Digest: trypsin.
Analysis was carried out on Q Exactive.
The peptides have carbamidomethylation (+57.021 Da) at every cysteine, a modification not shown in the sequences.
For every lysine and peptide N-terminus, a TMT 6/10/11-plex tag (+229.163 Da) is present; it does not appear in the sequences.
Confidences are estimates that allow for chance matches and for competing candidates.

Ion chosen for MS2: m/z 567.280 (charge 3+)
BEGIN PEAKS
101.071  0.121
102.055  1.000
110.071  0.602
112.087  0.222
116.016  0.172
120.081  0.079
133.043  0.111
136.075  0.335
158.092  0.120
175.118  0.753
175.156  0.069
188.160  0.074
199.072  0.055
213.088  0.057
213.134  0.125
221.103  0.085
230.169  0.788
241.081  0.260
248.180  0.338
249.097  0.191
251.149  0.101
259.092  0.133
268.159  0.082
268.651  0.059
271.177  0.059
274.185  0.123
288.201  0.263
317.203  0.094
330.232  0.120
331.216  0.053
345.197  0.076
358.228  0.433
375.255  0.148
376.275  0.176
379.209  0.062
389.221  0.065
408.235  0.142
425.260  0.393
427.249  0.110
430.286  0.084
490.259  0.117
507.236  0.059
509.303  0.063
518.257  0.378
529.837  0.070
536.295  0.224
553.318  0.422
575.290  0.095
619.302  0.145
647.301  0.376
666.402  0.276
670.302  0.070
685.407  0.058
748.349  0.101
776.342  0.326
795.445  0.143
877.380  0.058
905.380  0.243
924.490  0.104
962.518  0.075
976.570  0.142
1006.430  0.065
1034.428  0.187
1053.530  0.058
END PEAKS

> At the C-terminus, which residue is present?
Arginine, i.e. R.

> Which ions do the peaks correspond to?
175.118 → y1
288.201 → y2
425.260 → y3
213.134 → y3^2+
553.318 → y4
666.402 → y5
795.445 → y6
924.490 → y7
1053.530 → y8
358.228 → b1
518.257 → b2
647.301 → b3
776.342 → b4
905.380 → b5
1034.428 → b6
158.092 → y1-NH3
271.177 → y2-NH3
408.235 → y3-NH3
536.295 → y4-NH3
268.651 → y4-NH3^2+
389.221 → y6-H2O^2+
330.232 → a1
490.259 → a2
619.302 → a3
748.349 → a4
1006.430 → a6
241.081 → EE-H2O internal
251.149 → HL internal
259.092 → EE internal
379.209 → LQH internal
101.071 → Imm-Q
102.055 → Imm-E
110.071 → Imm-H
112.087 → Imm-R-NH3
133.043 → Imm-C(cam)
230.169 → tag ion

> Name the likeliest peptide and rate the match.
1) QCEEEELQHLR (prob. 99%)